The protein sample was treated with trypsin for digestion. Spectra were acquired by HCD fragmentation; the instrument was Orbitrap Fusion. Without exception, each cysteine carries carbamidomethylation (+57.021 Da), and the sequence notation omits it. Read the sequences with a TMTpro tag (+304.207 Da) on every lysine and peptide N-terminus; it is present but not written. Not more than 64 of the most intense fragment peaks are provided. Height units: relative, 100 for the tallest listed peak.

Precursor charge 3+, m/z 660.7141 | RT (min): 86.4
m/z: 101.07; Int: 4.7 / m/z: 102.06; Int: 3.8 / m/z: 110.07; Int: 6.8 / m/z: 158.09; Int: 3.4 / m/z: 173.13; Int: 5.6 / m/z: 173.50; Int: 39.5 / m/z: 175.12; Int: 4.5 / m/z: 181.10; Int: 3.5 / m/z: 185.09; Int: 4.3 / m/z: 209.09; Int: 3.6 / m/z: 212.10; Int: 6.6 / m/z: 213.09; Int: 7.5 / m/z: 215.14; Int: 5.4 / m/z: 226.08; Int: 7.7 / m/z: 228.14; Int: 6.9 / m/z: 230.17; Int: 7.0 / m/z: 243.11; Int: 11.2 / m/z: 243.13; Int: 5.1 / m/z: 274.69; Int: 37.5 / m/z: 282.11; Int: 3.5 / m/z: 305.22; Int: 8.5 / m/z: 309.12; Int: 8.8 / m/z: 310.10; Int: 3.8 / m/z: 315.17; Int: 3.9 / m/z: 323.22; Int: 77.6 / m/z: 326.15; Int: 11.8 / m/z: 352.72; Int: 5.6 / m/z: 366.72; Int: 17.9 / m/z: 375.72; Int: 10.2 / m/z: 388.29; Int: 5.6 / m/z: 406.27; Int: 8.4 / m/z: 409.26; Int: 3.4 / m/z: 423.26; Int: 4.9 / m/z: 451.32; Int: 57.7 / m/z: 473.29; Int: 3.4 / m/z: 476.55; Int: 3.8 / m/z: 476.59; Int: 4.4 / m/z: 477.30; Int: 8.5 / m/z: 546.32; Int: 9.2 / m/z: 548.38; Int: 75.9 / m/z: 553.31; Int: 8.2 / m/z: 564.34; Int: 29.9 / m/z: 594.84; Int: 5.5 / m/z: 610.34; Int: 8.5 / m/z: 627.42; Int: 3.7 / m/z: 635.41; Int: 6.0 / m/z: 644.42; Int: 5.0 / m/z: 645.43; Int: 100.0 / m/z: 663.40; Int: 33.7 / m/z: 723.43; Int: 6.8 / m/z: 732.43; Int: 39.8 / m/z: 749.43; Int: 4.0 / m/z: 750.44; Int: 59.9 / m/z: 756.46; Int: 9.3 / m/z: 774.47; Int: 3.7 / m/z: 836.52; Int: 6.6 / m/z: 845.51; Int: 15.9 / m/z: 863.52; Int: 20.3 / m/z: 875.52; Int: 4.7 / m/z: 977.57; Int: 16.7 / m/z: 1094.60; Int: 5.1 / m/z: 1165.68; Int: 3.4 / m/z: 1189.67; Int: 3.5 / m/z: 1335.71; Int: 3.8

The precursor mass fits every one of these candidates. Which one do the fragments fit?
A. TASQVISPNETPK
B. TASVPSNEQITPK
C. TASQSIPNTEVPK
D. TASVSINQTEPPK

Choice D (TASVSINQTEPPK).

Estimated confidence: almost certain
Labelled peaks: imm Q at 101.07, imm E at 102.06, internal-IN at 228.14, internal-NQ at 243.11, y2 2+ at 274.69, intact tag at 305.22, internal-SIN at 315.17, y3 2+ at 323.22, b1 at 406.27, y1 at 451.32, b2 at 477.30, b3-H2O at 546.32, y2 at 548.38, b3 at 564.34, y3-H2O at 627.42, a4 at 635.41, y3 at 645.43, b4 at 663.40, b5-H2O at 732.43, b5 at 750.44, y4-H2O at 756.46, y4 at 774.47, b6-H2O at 845.51, b6 at 863.52, y5 at 875.52, b7 at 977.57, b10 at 1335.71